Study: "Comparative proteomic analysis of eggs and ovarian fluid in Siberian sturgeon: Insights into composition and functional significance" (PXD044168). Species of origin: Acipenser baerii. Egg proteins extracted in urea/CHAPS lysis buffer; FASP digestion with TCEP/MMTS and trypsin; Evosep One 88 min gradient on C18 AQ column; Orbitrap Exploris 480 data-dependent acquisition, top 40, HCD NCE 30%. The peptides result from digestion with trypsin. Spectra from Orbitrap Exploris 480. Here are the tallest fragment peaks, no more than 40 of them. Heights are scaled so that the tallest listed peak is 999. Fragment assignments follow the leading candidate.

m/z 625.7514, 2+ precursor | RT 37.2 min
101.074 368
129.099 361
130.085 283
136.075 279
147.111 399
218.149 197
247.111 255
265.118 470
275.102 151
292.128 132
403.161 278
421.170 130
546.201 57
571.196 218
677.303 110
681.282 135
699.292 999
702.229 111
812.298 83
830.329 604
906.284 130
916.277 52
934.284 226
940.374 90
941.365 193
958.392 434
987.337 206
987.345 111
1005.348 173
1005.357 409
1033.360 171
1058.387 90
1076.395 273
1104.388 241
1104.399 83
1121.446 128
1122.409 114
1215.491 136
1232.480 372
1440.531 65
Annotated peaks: none made
Candidate: no confident match